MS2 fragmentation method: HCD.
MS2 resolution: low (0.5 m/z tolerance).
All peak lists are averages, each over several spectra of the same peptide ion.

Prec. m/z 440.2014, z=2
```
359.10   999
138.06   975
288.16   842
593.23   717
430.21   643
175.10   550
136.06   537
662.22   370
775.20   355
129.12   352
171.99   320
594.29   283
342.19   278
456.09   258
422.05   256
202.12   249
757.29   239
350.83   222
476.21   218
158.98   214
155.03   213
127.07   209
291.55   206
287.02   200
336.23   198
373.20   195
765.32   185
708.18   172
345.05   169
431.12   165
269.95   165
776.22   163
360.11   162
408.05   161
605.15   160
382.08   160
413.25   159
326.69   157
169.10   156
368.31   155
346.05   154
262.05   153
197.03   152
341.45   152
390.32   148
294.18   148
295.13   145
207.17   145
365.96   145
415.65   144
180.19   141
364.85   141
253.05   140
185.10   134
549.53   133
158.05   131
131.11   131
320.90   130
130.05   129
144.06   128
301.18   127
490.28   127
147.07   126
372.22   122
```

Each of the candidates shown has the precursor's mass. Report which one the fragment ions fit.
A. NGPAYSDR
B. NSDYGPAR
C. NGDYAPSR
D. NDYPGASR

C
Matched fragment ions of the b and y series: 4 for A, 3 for B, 9 for C and 5 for D.

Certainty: 99%
Fragment matches: 136.06 immonium Y; 144.06 a2; 155.03 b2-NH3; 158.05 y1-NH3; 171.99 b2; 175.10 y1; 262.05 y2; 269.95 b3-NH3; 287.02 b3; 359.10 y3; 360.11 y3 isotope; 430.21 y4; 593.23 y5; 594.29 y5 isotope; 708.18 y6; 765.32 y7